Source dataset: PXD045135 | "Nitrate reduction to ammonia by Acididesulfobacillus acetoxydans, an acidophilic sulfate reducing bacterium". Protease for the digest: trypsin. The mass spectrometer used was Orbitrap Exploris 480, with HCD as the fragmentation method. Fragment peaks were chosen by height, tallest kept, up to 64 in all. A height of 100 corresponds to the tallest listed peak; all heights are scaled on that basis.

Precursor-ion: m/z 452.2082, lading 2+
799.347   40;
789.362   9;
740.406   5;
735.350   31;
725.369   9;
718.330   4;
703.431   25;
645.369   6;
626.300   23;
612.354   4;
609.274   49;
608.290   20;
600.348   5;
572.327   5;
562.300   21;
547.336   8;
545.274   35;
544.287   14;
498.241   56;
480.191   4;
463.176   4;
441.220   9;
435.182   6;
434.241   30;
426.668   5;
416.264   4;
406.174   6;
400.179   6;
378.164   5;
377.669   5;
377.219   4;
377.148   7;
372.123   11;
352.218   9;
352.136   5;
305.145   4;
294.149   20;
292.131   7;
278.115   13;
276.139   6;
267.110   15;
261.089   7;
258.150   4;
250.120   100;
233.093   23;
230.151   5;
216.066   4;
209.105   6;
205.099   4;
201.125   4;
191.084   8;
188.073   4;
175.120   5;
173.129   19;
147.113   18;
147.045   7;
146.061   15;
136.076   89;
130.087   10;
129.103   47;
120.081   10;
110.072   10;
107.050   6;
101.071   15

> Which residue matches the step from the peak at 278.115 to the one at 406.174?
The gap amounts to 128.059; the matching residue is glutamine (Q) at residue mass 128.059.

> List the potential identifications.
1) NYQGFM[Oxidation]K | very high, 99%

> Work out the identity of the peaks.
147.11 y1
294.15 y2
441.22 y3
498.24 y4
626.30 y5
789.36 y6
278.12 b2
406.17 b3
129.10 y1-H2O
130.09 y1-NH3
230.15 y2-CH4SO
276.14 y2-H2O
377.22 y3-CH4SO
434.24 y4-CH4SO
562.30 y5-CH4SO
609.27 y5-NH3
725.37 y6-CH4SO
261.09 b2-NH3
250.12 a2
205.10 internal GF
292.13 internal YQ
352.14 internal GFM[Oxidation]
480.19 internal QGFM[Oxidation]
101.07 Q immonium
120.08 F immonium
136.08 Y immonium

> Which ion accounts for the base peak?
You are looking at a2 at m/z 250.120, which corresponds to the first 2 residues (NY), charge 1+, minus CO.

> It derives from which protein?
Protein translocase subunit SecY (secY, A0A8S0WWB5), residues 422 to 428.

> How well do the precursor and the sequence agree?
Theory gives m/z 452.2051; the error is then +6.9 ppm.

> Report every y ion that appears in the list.
y1, y2, y3, y4, y5 and y6.